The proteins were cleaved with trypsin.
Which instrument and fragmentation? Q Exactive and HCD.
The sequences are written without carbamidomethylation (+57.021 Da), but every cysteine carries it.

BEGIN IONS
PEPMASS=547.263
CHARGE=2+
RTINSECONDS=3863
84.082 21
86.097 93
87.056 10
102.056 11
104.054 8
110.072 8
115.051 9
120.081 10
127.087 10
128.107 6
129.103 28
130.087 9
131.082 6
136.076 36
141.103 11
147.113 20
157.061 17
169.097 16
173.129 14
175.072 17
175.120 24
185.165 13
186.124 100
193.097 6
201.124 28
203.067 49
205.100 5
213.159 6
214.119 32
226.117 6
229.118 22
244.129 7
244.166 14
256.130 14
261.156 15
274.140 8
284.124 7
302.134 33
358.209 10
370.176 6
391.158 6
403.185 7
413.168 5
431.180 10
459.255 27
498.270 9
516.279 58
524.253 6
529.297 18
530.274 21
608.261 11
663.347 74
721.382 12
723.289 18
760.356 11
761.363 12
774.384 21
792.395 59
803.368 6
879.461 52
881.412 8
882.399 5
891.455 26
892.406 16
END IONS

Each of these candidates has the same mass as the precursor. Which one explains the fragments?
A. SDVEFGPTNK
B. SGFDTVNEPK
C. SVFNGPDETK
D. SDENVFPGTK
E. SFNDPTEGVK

Candidate A.

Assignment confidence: 99%
Annotated peaks: 663.35 is y(6); 792.40 is y(7); 516.28 is y(5); 203.07 is b(2); 302.13 is b(3); 129.10 is y(1)-H2O; 459.26 is y(4); 891.46 is y(8); 774.38 is y(7)-H2O; 84.08 is immonium K-NH3; 147.11 is y(1); 175.07 is a(2); 261.16 is y(2); 256.13 is GPT internal; 102.06 is immonium E; 120.08 is immonium F; 87.06 is immonium N; 431.18 is b(4); 130.09 is y(1)-NH3; 498.27 is y(5)-H2O; 274.14 is a(3); 244.13 is y(2)-NH3; 403.19 is a(4); 284.12 is b(3)-H2O; 413.17 is b(4)-H2O